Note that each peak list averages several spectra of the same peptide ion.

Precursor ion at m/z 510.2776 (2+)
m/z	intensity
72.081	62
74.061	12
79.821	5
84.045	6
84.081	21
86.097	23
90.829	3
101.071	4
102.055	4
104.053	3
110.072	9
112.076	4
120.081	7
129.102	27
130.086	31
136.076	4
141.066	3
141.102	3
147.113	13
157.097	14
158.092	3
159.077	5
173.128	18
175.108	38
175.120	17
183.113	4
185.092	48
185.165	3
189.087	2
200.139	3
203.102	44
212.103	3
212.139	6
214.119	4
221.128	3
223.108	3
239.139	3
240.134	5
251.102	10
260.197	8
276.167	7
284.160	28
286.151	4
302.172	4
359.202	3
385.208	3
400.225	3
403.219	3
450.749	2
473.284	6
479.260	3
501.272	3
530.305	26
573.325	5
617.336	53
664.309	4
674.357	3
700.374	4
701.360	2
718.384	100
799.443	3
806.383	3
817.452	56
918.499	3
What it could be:
1. TTVTSGGLQR (high, 99%)
Molecular formula: C41H74N14O16 | Share of listed intensity explained: 69% | Bond coverage: 7 of 9 | Source protein: Antigen 43 (flu, P39180) | Protein positions: 113-122 | Protein's organism: Escherichia coli | Residues the ladder does not order: G7-Q9
Ions assigned: immonium V = 72.081, a1 = 74.061, immonium Q-NH3 = 84.045, immonium L/I = 86.097, immonium Q = 101.071, y1-NH3 = 158.092, a2 = 175.108, y1 = 175.120, b2-H2O = 185.092, internal TS = 189.087, b2 = 203.102, b3-H2O = 284.160, y2-NH3 = 286.151, b3 = 302.172, b4-H2O = 385.208, y8-H2O++ = 400.225, b4 = 403.219, y9-H2O++ = 450.749, y4 = 473.284, p-H2O++ = 501.272, y5 = 530.305, y6 = 617.336, y7-H2O = 700.374, y7-NH3 = 701.360, y7 = 718.384, y8-H2O = 799.443, y8 = 817.452, y9 = 918.499

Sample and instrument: The sample comes from Escherichia coli. MS2 fragmentation method: HCD.